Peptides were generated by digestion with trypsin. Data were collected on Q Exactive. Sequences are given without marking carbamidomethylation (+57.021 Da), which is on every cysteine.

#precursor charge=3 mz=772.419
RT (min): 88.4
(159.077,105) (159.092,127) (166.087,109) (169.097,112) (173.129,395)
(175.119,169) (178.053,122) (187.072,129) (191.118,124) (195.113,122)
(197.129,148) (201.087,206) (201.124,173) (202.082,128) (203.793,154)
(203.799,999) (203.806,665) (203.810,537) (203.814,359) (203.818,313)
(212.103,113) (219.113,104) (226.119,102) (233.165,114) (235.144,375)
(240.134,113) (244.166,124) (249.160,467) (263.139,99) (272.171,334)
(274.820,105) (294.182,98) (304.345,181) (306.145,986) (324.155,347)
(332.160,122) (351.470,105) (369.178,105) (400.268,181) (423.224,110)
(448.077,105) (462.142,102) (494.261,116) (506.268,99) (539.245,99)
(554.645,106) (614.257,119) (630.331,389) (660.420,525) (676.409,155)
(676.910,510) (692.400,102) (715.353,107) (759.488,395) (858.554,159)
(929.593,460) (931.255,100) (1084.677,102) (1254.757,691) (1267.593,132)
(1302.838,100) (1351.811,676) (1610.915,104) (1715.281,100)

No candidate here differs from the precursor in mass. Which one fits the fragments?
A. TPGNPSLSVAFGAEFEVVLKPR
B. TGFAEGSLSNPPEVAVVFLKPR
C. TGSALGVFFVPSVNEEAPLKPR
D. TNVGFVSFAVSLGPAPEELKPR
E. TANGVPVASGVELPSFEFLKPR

It's B: TGFAEGSLSNPPEVAVVFLKPR.

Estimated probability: 99%
Marked peaks: 159.077 = b2 | 175.119 = y1 | 272.171 = y2 | 306.145 = b3 | 324.155 = internal-PPE | 400.268 = y3 | 423.224 = internal-PPEV | 494.261 = internal-PPEVA | 660.420 = y5 | 676.409 = y12++ | 759.488 = y6 | 858.554 = y7 | 929.593 = y8 | 1254.757 = y11 | 1351.811 = y12